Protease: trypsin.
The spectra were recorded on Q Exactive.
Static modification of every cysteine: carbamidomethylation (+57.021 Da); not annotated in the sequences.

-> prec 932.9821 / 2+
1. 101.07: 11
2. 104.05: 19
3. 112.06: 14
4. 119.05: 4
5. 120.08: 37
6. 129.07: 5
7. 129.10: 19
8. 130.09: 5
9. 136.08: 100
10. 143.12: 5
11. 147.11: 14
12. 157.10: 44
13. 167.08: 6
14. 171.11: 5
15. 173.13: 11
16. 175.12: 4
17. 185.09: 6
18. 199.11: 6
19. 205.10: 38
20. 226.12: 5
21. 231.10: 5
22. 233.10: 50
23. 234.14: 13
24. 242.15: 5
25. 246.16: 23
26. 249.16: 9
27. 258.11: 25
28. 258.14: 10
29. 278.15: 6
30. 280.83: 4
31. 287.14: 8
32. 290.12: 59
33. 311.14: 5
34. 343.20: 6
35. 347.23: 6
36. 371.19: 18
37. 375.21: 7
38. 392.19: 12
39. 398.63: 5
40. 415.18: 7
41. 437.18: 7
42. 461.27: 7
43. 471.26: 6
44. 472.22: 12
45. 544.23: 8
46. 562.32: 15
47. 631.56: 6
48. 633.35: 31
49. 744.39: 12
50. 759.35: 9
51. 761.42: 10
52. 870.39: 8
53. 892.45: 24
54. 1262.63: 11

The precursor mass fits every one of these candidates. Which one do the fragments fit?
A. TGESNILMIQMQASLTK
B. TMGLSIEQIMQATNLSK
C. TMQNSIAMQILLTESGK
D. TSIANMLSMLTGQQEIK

It is B, TMGLSIEQIMQATNLSK. Ion types: b and y; matched: 1 for A, 11 for B, 2 for C and 1 for D.

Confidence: very strong
Marked peaks:
- b3, 290.12
- b2, 233.10
- a2, 205.10
- y6, 633.35
- int(EQ), 258.11
- y8, 892.45
- imm. M, 104.05
- y1-H2O, 129.10
- int(IEQ), 371.19
- y5, 562.32
- y1, 147.11
- y2, 234.14
- b5-H2O, 472.22
- y7-NH3, 744.39
- imm. Q, 101.07
- y11, 1262.63
- int(GLS), 258.14
- y7, 761.42
- y4, 461.27
- y3, 347.23
- int(GL-CO), 143.12
- int(GL), 171.11
- int(QI), 242.15
- y1-NH3, 130.09